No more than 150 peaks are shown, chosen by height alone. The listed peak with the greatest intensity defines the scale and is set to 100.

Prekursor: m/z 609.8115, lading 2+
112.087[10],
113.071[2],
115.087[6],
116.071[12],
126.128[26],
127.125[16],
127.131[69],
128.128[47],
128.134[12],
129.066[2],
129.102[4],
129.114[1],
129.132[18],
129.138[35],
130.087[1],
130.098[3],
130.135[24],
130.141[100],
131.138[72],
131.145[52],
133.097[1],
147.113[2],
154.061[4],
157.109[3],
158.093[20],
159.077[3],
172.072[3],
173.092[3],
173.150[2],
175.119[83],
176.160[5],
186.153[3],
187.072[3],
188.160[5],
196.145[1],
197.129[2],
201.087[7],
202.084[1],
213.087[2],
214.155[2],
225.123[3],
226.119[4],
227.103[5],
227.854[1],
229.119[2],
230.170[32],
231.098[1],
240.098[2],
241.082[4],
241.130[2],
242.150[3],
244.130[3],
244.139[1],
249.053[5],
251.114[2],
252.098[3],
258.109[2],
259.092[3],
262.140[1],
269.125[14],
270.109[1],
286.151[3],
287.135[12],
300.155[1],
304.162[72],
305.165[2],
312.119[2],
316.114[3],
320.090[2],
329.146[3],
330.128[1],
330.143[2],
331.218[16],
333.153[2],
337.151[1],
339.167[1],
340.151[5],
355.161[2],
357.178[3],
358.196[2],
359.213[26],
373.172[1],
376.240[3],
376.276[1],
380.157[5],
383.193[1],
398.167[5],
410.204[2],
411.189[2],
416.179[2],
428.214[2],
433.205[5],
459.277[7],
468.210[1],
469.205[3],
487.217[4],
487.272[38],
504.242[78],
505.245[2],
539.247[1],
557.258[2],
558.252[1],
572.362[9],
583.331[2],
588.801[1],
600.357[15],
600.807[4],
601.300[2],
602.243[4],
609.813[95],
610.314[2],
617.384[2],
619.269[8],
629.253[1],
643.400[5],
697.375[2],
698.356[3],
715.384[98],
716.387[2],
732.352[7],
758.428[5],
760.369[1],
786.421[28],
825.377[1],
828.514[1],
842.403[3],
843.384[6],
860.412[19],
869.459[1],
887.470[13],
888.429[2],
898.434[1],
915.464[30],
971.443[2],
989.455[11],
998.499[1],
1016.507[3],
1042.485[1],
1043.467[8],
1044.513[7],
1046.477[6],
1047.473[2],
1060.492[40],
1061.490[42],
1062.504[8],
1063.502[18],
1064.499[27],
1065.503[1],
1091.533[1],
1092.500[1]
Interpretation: (tmt)-EQLDAEER - confident, 99%
Theoretical neutral mass: 1217.6091 Da | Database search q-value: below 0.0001 | Protein's organism: Drosophila melanogaster | Precursor neutral mass: 1217.608 Da
What each peak is: 130.14 = tag reporter, 715.38 = b4, 609.81 = p 2+, 175.12 = y1, 504.24 = y4, 304.16 = y2, 131.14 = tag reporter, 127.13 = tag reporter, 131.15 = tag reporter, 128.13 = tag reporter, 487.27 = b2, 129.14 = tag reporter, 230.17 = intact tag, 915.46 = b6, 786.42 = b5, 359.21 = b1, 126.13 = tag reporter, 130.14 = tag reporter, 158.09 = y1-NH3, 860.41 = y7, 129.13 = tag reporter, 331.22 = a1, 127.13 = tag reporter, 600.36 = b3, 887.47 = a6, 287.14 = y2-NH3, 128.13 = tag reporter, 112.09 = immonium R-NH3, 572.36 = a3, 619.27 = y5, 459.28 = a2, 1044.51 = b7, 732.35 = y6, 201.09 = internal AE, 843.38 = y7-NH3, 433.21 = y3, 758.43 = a5, 602.24 = y5-NH3, 600.81 = p-H2O 2+, 241.08 = internal EE-H2O, 487.22 = y4-NH3, 698.36 = b4-NH3, 357.18 = internal QLD, 316.11 = internal DAE, 187.07 = internal DA, 286.15 = y2-H2O, 842.40 = y7-H2O, 157.11 = y1-H2O, 159.08 = internal DA-CO, 173.09 = internal AE-CO, 1016.51 = a7, 259.09 = internal EE, 242.15 = internal QL, 610.31 = p 2+ 13C, 229.12 = internal LD, 697.38 = b4-H2O, 601.30 = p-NH3 2+, 214.16 = internal QL-CO, 505.25 = y4 13C, 312.12 = internal AEE-H2O, 428.21 = internal QLDA, 716.39 = b4 13C, 416.18 = y3-NH3, 583.33 = b3-NH3, 305.17 = y2 13C, 300.16 = internal LDA, 231.10 = internal EE-CO, 129.11 = immonium R, 898.43 = b6-NH3, 330.13 = internal AEE

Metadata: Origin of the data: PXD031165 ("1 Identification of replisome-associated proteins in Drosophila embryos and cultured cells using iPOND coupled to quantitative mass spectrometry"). The sample was obtained from Drosophila melanogaster. Sample conditions: extract: iPOND streptavidin pull-down of EdU-labelled nascent chromatin; multiplexed conditions: EdU pulse and thymidine chase replicates. The protein sample was treated with trypsin for digestion. Fragmentation was carried out by HCD.